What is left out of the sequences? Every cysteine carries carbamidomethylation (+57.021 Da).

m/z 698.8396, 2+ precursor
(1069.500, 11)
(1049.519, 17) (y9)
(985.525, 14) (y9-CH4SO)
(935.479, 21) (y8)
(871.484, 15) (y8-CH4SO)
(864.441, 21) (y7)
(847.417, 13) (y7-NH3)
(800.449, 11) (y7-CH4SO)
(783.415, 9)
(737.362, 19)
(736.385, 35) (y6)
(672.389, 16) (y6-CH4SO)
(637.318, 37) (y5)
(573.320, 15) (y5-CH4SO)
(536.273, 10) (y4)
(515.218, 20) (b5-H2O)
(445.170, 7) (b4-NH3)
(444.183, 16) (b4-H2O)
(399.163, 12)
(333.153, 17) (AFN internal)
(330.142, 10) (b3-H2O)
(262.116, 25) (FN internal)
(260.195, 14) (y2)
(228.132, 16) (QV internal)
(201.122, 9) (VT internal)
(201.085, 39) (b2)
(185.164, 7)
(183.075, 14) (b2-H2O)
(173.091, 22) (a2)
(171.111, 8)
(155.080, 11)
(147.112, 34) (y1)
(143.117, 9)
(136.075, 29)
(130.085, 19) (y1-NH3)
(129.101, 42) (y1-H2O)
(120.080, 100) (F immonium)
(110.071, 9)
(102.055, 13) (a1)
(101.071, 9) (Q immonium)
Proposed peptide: EAFNAQVTM[Oxidation]ELK, 99%
Modifications: oxidation on M9 | Calculated mass: 1395.6704 Da | Matched intensity: 84% | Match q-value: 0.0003 | Observed mass: 1395.665 Da

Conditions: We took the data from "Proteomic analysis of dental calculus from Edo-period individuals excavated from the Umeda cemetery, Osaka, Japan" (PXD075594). Recorded for this sample: organism: Homo sapiens; material: dental calculus (archaeological). Digestion of the proteins employed trypsin. Setup: Q Exactive Plus, HCD.